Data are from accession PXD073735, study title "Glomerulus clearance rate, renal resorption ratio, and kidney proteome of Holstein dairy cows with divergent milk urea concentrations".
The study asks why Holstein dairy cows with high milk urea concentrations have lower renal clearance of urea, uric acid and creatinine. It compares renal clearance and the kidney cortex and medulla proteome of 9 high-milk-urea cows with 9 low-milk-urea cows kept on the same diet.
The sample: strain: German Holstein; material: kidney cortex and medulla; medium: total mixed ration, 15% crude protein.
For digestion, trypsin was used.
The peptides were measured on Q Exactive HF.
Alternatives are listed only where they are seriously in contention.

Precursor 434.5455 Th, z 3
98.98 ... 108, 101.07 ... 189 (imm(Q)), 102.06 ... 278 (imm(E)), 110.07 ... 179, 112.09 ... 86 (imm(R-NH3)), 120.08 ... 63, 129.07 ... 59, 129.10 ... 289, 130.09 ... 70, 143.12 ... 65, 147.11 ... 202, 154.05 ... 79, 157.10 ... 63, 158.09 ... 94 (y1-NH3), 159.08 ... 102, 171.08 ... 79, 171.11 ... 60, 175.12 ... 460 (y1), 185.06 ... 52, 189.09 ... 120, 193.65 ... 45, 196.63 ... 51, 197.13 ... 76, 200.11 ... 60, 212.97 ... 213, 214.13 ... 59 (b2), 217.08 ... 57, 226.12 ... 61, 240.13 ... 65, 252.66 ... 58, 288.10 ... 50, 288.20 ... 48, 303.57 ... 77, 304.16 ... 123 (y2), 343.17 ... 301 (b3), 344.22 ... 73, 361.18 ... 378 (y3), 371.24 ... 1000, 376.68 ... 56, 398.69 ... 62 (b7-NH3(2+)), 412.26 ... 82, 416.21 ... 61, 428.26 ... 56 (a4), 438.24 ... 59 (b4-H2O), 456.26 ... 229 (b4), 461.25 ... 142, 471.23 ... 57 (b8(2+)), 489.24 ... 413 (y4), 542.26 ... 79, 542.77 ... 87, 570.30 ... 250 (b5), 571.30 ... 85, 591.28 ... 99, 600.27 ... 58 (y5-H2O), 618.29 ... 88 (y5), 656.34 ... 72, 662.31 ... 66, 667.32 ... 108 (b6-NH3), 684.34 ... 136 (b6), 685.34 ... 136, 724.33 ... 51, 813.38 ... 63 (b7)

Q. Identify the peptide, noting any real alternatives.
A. RGELNNEQGER [confident, 99%]

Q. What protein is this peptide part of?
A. Sodium/potassium-transporting ATPase subunit beta (ATP1B1, G3MWR4), residues 136 to 146.

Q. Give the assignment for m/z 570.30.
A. m/z 570.30 corresponds to b5, i.e. the first 5 residues (RGELN), charge 1+.